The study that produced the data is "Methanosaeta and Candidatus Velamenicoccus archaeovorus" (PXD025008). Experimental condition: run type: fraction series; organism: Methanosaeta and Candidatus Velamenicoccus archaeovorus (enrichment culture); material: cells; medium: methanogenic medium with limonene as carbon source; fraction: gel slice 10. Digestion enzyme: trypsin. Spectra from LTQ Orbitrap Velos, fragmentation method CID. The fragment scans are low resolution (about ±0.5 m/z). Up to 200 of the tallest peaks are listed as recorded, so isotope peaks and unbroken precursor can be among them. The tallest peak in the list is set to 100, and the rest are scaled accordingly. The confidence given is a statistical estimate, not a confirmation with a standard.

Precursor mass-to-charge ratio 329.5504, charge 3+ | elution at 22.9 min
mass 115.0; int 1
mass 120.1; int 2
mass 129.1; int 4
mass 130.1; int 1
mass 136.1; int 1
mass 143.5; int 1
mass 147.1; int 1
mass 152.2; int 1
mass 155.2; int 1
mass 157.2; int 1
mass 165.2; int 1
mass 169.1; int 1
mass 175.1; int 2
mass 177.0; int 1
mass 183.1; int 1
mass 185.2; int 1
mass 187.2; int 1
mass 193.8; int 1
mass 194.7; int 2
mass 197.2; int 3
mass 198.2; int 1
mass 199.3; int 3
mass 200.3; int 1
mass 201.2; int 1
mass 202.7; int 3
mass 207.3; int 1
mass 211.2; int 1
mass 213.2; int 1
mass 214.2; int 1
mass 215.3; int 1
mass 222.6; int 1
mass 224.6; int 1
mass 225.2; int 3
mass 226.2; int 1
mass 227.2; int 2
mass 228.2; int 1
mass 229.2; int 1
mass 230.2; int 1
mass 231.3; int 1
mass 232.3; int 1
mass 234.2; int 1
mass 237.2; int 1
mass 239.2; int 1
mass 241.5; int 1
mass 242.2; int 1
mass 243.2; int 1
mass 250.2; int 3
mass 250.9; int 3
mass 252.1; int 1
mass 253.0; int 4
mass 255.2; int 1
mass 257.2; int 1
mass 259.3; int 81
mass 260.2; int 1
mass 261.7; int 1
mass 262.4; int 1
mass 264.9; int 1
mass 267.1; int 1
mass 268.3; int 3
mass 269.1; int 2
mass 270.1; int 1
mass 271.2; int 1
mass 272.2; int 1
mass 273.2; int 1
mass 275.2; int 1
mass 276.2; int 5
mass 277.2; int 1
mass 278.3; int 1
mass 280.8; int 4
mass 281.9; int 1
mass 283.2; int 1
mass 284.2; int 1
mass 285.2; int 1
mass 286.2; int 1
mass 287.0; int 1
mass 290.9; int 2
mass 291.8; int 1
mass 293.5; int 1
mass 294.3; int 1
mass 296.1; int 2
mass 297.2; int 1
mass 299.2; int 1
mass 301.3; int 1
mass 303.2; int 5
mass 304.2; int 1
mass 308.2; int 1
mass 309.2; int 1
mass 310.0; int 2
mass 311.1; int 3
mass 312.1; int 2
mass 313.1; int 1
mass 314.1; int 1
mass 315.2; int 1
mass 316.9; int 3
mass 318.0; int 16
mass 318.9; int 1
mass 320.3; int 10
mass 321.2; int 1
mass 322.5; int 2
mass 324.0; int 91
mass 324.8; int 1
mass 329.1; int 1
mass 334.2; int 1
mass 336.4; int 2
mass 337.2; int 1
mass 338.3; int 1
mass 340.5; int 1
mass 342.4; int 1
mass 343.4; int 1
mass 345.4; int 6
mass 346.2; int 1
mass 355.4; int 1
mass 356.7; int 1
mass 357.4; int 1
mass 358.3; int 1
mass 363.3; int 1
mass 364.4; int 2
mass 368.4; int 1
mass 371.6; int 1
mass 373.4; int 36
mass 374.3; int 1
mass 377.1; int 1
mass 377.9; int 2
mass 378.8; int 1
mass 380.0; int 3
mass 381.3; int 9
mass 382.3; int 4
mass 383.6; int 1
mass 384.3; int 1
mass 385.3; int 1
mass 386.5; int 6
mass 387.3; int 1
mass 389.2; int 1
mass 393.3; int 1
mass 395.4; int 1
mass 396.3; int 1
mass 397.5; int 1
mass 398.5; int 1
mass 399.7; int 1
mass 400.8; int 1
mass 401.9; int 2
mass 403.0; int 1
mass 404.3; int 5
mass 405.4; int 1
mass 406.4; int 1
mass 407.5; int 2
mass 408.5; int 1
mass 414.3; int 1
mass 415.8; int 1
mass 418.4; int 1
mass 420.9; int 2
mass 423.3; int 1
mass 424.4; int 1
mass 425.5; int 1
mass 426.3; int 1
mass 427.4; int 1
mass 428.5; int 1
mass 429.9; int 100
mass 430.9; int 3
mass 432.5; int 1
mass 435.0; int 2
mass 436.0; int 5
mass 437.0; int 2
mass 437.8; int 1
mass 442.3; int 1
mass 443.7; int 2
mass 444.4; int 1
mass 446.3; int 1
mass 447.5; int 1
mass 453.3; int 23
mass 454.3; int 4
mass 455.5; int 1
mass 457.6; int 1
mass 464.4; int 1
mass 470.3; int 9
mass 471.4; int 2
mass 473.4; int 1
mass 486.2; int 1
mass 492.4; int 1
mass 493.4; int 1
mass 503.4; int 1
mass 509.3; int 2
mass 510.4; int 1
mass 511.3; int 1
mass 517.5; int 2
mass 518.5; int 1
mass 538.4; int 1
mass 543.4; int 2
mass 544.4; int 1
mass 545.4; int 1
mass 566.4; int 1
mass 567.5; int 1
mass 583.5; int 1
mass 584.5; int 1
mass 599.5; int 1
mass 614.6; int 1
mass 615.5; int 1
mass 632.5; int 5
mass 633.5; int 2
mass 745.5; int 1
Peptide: KLIDLTKR (confidence 65%) or KIIDLTKR (confidence 35%)
Leucine and isoleucine cannot be told apart here.
Neutral mass: 985.629 Da
Fragment ions, taking the likeliest candidate:
175.1,y1
225.2,b2-NH3
259.3,y4++
303.2,y2
316.9,y5++
324.0,precursor-H2O+++
373.4,y6++
404.3,y3
405.4,y3 isotope
429.9,y7++
453.3,b4-NH3
454.3,b4-NH3 isotope
470.3,b4
471.4,b4 isotope
632.5,y5
633.5,y5 isotope